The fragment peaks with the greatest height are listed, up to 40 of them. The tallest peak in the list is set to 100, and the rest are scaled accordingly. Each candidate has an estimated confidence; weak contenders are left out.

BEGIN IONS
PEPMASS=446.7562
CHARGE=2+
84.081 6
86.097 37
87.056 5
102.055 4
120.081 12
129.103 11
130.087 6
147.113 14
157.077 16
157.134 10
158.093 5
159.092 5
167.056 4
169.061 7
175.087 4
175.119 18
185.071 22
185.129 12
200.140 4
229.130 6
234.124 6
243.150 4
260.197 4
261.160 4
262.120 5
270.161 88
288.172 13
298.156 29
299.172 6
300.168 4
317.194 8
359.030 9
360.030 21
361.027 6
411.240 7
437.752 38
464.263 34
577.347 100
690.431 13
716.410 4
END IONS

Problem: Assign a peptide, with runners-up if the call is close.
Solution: W(ox)IIFAAR
Probability correct: 0.99
Close rivals: n/a

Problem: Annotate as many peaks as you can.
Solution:
- 86.097: Imm-L/I
- 120.081: Imm-F
- 158.093: y1-NH3
- 159.092: Imm-W
- 175.087: a1
- 175.119: y1
- 229.130: y2-NH3
- 261.160: IF internal
- 288.172: a2
- 298.156: b2-H2O
- 300.168: y3-NH3
- 317.194: y3
- 411.240: b3-H2O
- 437.752: precursor-H2O++
- 464.263: y4
- 577.347: y5
- 690.431: y6

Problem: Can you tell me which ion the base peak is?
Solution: The m/z 577.347 peak is y5, meaning the last 5 residues (IFAAR), charge 1+.

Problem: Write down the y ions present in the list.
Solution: y1, y3, y4, y5 and y6.

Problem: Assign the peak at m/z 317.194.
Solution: Peak m/z 317.194 -> y3: the last 3 residues (AAR), charge 1+.

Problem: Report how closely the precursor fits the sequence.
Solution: Theoretical m/z = 446.7556, thus error = +1.3 ppm.